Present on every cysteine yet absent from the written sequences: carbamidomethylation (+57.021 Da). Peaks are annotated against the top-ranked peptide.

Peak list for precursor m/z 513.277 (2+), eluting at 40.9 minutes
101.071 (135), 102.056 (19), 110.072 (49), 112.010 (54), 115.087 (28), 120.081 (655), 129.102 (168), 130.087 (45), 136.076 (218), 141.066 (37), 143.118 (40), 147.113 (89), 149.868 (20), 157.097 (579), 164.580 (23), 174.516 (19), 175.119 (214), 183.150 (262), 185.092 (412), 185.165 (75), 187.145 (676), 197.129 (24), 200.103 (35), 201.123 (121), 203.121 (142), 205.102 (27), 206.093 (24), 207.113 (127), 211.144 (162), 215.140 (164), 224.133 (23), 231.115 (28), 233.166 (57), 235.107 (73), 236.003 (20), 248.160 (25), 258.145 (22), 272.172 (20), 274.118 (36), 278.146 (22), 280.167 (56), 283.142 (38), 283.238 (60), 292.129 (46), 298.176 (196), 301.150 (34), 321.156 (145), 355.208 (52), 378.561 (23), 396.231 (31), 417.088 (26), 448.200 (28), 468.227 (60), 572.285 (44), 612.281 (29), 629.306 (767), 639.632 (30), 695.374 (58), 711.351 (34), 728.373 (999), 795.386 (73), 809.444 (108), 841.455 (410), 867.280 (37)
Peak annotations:
175.119 y1
572.285 y4
629.306 y5
728.373 y6
841.455 y7
185.092 b2
298.176 b3
321.156 y2-NH3
468.227 y3-NH3
612.281 y5-NH3
711.351 y6-NH3
280.167 b3-H2O
157.097 a2
183.150 internal-PI-CO
207.113 internal-SF-CO
211.144 internal-PI
235.107 internal-SF
274.118 internal-GSF-H2O
292.129 internal-GSF
120.081 imm(F)
136.076 imm(Y)
Interpretation: SPIVGSFYR
How sure: 99%
Competing matches: none close
PTMs: none
Molecular formula: C48H72N12O13
Backbone bonds with an ion: 5 of 8
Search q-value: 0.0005
Order not shown by the fragments: S1-P2, S6-Y8

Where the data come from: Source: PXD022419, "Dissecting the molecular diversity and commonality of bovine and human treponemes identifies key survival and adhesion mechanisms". Sample details: organism: Treponema pedis; material: cell pellet. The proteins underwent trypsin digestion. Instrument | Q Exactive.